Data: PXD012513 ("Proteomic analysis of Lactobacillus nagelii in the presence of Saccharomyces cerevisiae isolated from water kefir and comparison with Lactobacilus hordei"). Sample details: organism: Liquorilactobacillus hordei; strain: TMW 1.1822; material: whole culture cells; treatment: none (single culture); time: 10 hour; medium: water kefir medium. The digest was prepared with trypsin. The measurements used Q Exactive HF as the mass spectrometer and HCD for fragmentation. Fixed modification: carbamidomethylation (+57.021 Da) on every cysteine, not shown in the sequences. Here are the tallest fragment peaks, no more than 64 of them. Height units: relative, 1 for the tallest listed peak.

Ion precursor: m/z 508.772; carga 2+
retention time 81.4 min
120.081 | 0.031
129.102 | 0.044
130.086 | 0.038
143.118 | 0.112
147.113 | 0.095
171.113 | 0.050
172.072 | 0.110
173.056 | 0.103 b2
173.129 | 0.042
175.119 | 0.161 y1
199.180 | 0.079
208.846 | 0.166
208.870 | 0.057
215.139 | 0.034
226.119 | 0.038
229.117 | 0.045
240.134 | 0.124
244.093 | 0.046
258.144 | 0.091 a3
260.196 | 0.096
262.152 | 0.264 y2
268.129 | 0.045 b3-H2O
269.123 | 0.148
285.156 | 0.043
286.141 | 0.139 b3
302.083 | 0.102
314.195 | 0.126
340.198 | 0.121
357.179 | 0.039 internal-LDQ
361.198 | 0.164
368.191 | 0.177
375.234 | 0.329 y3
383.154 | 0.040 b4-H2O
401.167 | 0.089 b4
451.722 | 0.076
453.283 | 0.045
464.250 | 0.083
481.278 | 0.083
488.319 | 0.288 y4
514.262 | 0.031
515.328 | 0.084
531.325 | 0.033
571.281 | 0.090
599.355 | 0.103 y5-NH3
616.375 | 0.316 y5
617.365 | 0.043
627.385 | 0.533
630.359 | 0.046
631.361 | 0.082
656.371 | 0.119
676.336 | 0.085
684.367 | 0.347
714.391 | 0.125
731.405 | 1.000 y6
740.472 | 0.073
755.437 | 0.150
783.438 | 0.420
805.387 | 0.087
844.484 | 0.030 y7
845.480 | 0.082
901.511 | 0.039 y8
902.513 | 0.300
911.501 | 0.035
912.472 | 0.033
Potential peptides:
  DGLDQLLSR	99%
PTMs: none
Molecular formula: C42H73N13O16
Theoretical neutral mass: 1015.5298 Da
Explained intensity: 37%
Probable second peptide in the scan: IREDGLVLPGNVLK, charge 3, m/z 508.30; its peaks: y1 147.113, y2 260.196, b4 514.262, b5 571.281, y6 627.385, b6 684.367, y7 740.472, b7 783.438